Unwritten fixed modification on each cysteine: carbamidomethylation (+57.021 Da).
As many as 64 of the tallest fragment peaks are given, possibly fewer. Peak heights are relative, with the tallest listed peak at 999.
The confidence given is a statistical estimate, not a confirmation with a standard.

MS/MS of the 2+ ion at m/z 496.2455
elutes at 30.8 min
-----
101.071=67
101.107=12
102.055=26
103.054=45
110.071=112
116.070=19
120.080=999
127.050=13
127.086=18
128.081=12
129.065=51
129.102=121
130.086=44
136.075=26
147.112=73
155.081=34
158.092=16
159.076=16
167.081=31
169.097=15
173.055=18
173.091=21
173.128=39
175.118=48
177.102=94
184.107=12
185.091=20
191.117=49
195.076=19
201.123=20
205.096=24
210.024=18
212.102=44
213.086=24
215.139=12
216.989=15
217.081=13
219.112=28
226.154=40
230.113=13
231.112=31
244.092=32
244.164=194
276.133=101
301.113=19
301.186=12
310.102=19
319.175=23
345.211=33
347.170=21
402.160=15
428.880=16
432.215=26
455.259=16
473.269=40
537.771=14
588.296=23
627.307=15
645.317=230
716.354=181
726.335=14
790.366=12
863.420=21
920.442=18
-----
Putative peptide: AGFAGDQTPK
Chance of being right: 0.99
Modified residues: none
Source protein: BMA-ARP-1 (Bma-arp-1, A0A0J9XUT5)
Protein's organism: Brugia malayi
Matched peaks: {"147.112": "y1", "244.164": "y2", "345.211": "y3", "473.269": "y4", "588.296": "y5", "645.317": "y6", "716.354": "y7", "863.420": "y8", "432.215": "y8++", "920.442": "y9", "129.065": "b2", "276.133": "b3", "347.170": "b4", "129.102": "y1-H2O", "130.086": "y1-NH3", "226.154": "y2-H2O", "455.259": "y4-H2O", "627.307": "y6-H2O", "101.071": "a2", "319.175": "a4", "173.055": "internal GD", "177.102": "internal GF-CO", "191.117": "internal FA-CO", "205.096": "internal GF", "212.102": "internal QT-H2O", "219.112": "internal FA", "230.113": "internal QT", "244.092": "internal DQ", "301.113": "internal GDQ", "402.160": "internal GDQT", "101.107": "K immonium", "120.080": "F immonium"}

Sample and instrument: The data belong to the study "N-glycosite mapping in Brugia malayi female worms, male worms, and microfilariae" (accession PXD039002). The sample analysed here came from Brugia malayi. Recorded for this sample: material: microfilariae; time: microfilariae; treatment: PNGase F deglycosylation in 18O water; extract: total tryptic peptides (no enrichment). Peptides were generated by digestion with trypsin. Instrument: Q Exactive (fragmentation by HCD).